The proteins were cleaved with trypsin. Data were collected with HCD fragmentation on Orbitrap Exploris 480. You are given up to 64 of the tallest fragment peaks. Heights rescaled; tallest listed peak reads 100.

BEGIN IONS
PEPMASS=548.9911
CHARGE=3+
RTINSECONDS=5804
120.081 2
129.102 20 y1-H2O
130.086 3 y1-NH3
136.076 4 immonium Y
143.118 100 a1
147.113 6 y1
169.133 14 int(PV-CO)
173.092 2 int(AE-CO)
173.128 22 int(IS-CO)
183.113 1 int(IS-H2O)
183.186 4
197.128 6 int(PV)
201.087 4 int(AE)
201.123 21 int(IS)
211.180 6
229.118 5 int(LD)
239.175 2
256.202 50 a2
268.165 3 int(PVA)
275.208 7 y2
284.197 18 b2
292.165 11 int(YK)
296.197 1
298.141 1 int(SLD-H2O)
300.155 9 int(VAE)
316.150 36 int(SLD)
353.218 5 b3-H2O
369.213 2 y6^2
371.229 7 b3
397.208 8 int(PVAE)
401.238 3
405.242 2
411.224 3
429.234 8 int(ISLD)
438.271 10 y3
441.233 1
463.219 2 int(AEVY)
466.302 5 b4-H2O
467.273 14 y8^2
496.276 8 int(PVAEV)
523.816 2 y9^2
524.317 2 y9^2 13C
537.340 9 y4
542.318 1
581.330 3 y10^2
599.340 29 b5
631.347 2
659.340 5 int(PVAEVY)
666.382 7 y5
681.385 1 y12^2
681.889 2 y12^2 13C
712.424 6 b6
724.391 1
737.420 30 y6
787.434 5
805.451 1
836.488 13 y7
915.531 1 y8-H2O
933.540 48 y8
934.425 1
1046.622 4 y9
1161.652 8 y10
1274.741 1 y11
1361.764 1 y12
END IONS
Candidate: (cam)-IISLDLPVAEVYKK
Confidence: 70%
Neutral mass: 1643.951 Da